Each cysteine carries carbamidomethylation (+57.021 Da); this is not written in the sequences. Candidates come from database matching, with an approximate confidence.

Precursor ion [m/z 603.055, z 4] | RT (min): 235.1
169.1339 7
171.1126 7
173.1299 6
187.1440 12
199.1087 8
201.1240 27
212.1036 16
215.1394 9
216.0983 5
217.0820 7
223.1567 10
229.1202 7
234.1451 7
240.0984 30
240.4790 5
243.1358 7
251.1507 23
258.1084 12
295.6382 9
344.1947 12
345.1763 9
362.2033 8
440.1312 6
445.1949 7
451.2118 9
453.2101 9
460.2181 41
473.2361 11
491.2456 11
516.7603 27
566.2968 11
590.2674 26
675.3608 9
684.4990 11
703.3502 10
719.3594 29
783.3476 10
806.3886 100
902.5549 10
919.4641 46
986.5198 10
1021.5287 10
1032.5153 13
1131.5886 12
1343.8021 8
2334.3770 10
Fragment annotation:
* 234.1451 = y2 +SK
* 362.2033 = y3 +Q
* 491.2456 = y4 +E
* 719.3594 = y6 +DL
* 806.3886 = y7 +S
* 919.4641 = y8 +L
* 251.1507 = b2 +HL
* 453.2101 = b4 +SD
* 590.2674 = b5 +H
* 295.6382 = b5^2
* 703.3502 = b6 +L
* 460.2181 = b8^2 +SE
* 1032.5153 = b9 +L
* 516.7603 = b9^2
* 1131.5886 = b10 +V
* 566.2968 = b10^2
* 344.1947 = y3-H2O
* 345.1763 = y3-NH3
* 473.2361 = y4-H2O
* 451.2118 = b8-H2O^2
* 223.1567 = a2
* 675.3608 = a6
* 173.1299 = LS-CO internal
* 187.1440 = TL-CO internal
* 201.1240 = LS internal
* 215.1394 = TL internal
* 216.0983 = QS internal
* 217.0820 = SE internal
* 229.1202 = VE internal
* 240.0984 = EQ-H2O internal
* 243.1358 = EL internal
* 258.1084 = EQ internal
* 445.1949 = SDLE internal
Top hit: HLSDHLSELVEQTLSDLEQSK as its M+1 isotope
Reliability: 90%
Molecular formula: C102H166N28O39; Matched intensity: 83%; Cleavages seen: 13 of 20; Source protein: U5 small nuclear ribonucleoprotein 200 kDa helicase (SNRNP200, O75643); Taxon: Homo sapiens; Order not shown by the fragments: H1-L2, S3-D4, S7-E8, E11-T13, D16-L17, S20-K21

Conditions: Source organism: Homo sapiens. Experimental condition: material: colon mucosa biopsy; clinical group: rheumatoid arthritis, gastrointestinal healthy; method: label-free LC-MS/MS, Q Exactive Plus, positive DDA. The peptides result from digestion with trypsin. Fragmented using HCD.